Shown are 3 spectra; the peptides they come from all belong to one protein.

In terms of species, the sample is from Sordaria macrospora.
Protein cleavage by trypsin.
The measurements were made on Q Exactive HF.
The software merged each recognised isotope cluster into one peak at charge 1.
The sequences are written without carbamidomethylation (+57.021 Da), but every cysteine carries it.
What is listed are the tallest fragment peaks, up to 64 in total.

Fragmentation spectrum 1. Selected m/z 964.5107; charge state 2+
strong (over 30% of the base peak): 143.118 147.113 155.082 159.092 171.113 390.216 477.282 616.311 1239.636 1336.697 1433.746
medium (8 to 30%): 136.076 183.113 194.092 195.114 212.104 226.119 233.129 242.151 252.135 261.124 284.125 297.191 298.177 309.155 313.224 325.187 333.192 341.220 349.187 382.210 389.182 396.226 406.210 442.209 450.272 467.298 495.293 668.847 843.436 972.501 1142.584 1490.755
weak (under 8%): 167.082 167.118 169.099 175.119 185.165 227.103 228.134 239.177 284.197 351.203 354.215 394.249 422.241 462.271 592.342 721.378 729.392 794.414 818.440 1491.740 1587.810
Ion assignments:
m/z 147.113: y1
m/z 333.192: y2
m/z 390.216: y3
m/z 616.311: y5
m/z 729.392: y6
m/z 843.436: y7
m/z 1142.584: y10
m/z 1239.636: y11
m/z 1336.697: y12
m/z 668.847: y12++
m/z 1433.746: y13
m/z 1490.755: y14
m/z 1587.810: y15
m/z 794.414: y15++
m/z 171.113: b2
m/z 284.197: b3
m/z 341.220: b4
m/z 495.293: b6
m/z 592.342: b7
m/z 477.282: b6-H2O
m/z 143.118: a2
m/z 313.224: a4
m/z 467.298: a6
m/z 155.082: int GP
m/z 167.118: int PP-CO
m/z 195.114: int PP
m/z 212.104: int GPG
m/z 227.103: int PE
m/z 228.134: int NL
m/z 252.135: int PGP
m/z 284.125: int PEG
m/z 309.155: int GPGP
m/z 325.187: int NLP
m/z 349.187: int PGPP
m/z 462.271: int PPPGL
m/z 159.092: W immonium
Interpretation: AVIGPGPPPGLENLPEGWK (prob. 0.90)

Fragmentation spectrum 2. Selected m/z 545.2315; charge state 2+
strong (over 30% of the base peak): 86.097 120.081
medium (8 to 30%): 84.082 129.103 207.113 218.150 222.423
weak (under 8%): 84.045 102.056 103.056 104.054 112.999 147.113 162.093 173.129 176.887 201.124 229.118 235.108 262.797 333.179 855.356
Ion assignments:
m/z 147.113: y1
m/z 218.150: y2
m/z 333.179: y3
m/z 855.356: y7
m/z 235.108: b2
m/z 129.103: y1-H2O
m/z 201.124: y2-NH3
m/z 207.113: a2
m/z 84.045: E-H2O immonium
m/z 84.082: K-NH3 immonium
m/z 102.056: E immonium
m/z 104.054: M immonium
m/z 120.081: F immonium
Interpretation: FSEDFMDAK (prob. 0.99)

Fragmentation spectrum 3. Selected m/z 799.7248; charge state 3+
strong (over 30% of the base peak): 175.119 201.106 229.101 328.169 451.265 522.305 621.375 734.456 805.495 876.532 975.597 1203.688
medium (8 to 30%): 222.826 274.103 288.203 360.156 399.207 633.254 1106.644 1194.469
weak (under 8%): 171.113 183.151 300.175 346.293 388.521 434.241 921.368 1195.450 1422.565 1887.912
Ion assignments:
m/z 175.119: y1
m/z 288.203: y2
m/z 451.265: y3
m/z 522.305: y4
m/z 621.375: y5
m/z 734.456: y6
m/z 805.495: y7
m/z 876.532: y8
m/z 975.597: y9
m/z 1106.644: y10
m/z 1203.688: y11
m/z 274.103: b3
m/z 633.254: b6
m/z 921.368: b10
m/z 1194.469: b13
m/z 1422.565: b15
m/z 434.241: y3-NH3
m/z 171.113: int VA
m/z 201.106: int PM-CO
m/z 229.101: int PM
m/z 328.169: int PMV
m/z 360.156: int DPF
m/z 399.207: int APMV
Interpretation: TGDPFDGGSSMAAPMVAALVAYLR (prob. 0.99)

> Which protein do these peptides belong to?
Peptidase S8/S53 domain-containing protein (SMACR_00009, A0A8S8ZDY1).

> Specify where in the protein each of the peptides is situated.
AVIGPGPPPGLENLPEGWK (401-419), TGDPFDGGSSMAAPMVAALVAYLR (915-938), FSEDFMDAK (1158-1166).

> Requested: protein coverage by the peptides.
The coverage comes to 52 of 1256 residues, or 4%.